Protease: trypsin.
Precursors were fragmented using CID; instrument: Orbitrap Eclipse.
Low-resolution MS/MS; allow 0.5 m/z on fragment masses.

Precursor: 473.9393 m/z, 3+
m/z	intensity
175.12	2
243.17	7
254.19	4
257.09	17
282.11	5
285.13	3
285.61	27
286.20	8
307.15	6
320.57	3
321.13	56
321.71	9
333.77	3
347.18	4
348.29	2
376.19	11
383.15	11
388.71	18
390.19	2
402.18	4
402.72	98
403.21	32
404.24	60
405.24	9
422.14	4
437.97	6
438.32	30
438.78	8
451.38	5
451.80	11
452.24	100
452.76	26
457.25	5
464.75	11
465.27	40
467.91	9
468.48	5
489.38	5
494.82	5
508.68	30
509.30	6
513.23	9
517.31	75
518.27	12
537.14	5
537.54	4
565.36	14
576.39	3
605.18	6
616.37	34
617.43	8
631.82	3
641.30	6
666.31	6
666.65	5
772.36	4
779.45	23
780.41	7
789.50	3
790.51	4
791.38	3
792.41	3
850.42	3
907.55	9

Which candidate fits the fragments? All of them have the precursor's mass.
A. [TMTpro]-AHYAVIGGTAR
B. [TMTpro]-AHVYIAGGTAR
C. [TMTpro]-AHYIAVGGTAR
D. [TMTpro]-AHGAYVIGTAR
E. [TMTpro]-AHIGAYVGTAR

[TMTpro]-AHGAYVIGTAR, labeled D.

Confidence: 0.99
Fragment assignments:
b6 2+	452.24
b5 2+	402.72
y5	517.31
y4	404.24
b4 2+	321.13
y6	616.37
b7 2+	508.68
b3 2+	285.61
y7	779.45
b2 2+	257.09
y5 iso1	518.27
b1	376.19
precursor-H2O 3+	467.91
y4 iso1	405.24
y9	907.55
b2	513.23
y6 iso1	617.43
y7 iso1	780.41
b4	641.30
y3	347.18
y8	850.42
y7 2+	390.19
y1	175.12